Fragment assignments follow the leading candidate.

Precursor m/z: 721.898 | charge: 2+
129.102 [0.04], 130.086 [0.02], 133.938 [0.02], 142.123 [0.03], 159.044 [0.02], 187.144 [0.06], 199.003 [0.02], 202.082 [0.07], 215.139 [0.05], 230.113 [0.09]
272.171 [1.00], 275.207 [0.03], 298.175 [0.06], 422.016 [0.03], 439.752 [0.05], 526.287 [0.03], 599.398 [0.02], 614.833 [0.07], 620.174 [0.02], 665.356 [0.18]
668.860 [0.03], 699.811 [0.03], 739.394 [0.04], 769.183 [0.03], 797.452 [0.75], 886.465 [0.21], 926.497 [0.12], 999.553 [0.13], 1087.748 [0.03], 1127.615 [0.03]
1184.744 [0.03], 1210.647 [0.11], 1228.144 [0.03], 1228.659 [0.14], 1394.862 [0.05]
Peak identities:
- y1-H2O, 129.102
- y1-NH3, 130.086
- a2, 187.144
- b2, 215.139
- y2, 275.207
- b3-H2O, 298.175
- y10²⁺, 614.833
- y11²⁺, 665.356
- y6, 739.394
- y7, 886.465
- y8, 999.553
- y9, 1127.615
- y10-H2O, 1210.647
- y10, 1228.659
Peptide: ITTQLFFESTKK
Reliability: 0.99
Lower-ranked matches: nothing close
Modified residues: none; Intensity explained: 32%; Organism: Arabidopsis thaliana

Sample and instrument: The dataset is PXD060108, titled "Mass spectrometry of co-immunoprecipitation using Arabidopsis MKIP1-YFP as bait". The sample is from Arabidopsis thaliana. Recorded for this sample: strain: Col-0; extract: anti-YFP co-immunoprecipitate. Digested with trypsin. Note that the instrument was Q Exactive. Charge deconvolution was applied to those fragments whose charge was readable.